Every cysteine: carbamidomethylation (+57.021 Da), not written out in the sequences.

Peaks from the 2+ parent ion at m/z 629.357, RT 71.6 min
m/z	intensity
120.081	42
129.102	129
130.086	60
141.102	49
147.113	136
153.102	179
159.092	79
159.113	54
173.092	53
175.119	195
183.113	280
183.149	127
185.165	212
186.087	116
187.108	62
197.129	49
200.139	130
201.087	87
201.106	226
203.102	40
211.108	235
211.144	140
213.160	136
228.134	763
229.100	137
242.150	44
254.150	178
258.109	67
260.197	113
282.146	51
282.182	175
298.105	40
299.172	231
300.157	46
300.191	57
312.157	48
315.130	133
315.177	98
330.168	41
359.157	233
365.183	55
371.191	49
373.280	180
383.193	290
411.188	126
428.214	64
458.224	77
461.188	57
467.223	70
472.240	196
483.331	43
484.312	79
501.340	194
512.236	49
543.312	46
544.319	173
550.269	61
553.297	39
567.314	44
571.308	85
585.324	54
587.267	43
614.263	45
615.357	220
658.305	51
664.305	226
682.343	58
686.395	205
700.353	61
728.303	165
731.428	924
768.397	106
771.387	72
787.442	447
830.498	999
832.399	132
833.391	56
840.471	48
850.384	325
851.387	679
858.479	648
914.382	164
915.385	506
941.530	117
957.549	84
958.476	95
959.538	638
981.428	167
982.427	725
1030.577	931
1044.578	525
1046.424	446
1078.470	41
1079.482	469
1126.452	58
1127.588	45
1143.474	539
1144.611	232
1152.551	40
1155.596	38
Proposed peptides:
* LNAEVTEQLLK (prob. 0.99)
Modified residues: none
Calculated monoisotopic mass: 1256.6976 Da
Matched intensity: 39%
Cleavages seen: 9 of 10
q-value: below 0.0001
From protein: Uncharacterized protein (g.43786, A0A1B6FBW4)
Residues: 405-415
Neutral mass: 1256.699 Da
Residues the ladder does not order: T6-E7
Fragment annotation: 129.10 is y1-H2O+, 130.09 is y1-NH3+, 147.11 is y1+, 200.14 is a2+, 211.11 is b2-NH3+, 228.13 is b2+, 260.20 is y2+, 282.15 is b3-NH3+, 299.17 is b3+, 300.16 is internal AEV, 312.16 is internal EVT-H2O, 315.13 is internal NAE, 330.17 is internal EVT, 359.16 is internal TEQ, 371.19 is internal EQL, 373.28 is y3+, 411.19 is b4-NH3+, 428.21 is b4+, 458.22 is internal VTEQ, 472.24 is internal TEQL, 483.33 is y4-H2O+, 484.31 is y4-NH3+, 501.34 is y4+, 731.43 is y6+, 830.50 is y7+, 941.53 is y8-H2O+, 959.54 is y8+, 1030.58 is y9+, 1127.59 is y10-NH3+, 1144.61 is y10+
Apparently also in the isolation window: LPMWNM(ox)YER [z=2] - 175.12 is y1+, 211.14 is b2+, 467.22 is y3+, 614.26 is y4+, 728.30 is y5+, 914.38 is y6+

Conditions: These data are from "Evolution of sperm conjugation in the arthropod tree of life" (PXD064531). Sample conditions: organism: Cuerna striata; material: spermatostyles (pooled from several males); extract: SDS-PAGE gel slice, in-gel tryptic digest; fraction: gel slice 2. The peptides come from proteins digested with trypsin. Note that the instrument was Orbitrap Fusion Lumos.